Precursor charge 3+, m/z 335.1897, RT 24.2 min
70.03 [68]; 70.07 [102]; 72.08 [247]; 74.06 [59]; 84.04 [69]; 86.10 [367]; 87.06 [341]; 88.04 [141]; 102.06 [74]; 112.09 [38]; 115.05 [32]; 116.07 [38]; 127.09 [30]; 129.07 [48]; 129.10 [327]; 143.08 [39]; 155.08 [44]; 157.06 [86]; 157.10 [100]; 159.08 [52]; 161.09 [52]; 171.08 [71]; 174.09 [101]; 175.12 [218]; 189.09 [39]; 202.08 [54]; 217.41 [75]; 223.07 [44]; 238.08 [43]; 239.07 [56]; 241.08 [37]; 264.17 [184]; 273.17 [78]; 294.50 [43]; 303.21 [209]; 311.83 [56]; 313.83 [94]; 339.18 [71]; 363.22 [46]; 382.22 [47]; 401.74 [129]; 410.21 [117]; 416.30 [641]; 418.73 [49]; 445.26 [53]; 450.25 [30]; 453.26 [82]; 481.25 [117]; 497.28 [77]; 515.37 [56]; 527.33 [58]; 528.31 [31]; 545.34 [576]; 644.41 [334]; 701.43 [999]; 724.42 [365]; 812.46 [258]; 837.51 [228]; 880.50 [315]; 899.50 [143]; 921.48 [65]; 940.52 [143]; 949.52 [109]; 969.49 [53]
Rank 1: NSTGVEIKR (firm, 99%)
Calculated mass: 1002.5458 Da | Precursor error: +1.5 ppm | Matched intensity: 61% | Bond coverage: 8 of 8 | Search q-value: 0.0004 | Organism: Homo sapiens | Precursor neutral mass: 1002.547 Da | Residues the ladder does not order: none
Assigned peaks: {"y1+": 175.12, "y2+": 303.21, "y3+": 416.30, "y4+": 545.34, "y4++": 273.17, "y5+": 644.41, "y6+": 701.43, "y7++": 401.74, "y8++": 445.26, "b2+": 202.08, "y4-H2O+": 527.33, "y4-NH3+": 528.31, "y4-H2O++": 264.17, "a1+": 87.06, "a2+": 174.09, "int(GV-CO)": 129.10, "int(GV)": 157.10, "int(TG)": 159.08, "int(ST-CO)": 161.09, "int(ST-H2O)": 171.08, "int(ST)": 189.09, "immonium V": 72.08, "immonium T": 74.06, "immonium E-H2O": 84.04, "immonium L/I": 86.10, "immonium E": 102.06, "immonium R-NH3": 112.09}

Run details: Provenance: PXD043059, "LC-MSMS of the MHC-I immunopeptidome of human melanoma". Species of origin: Homo sapiens. No protease was added before measurement. The instrument in this experiment was orbitrap.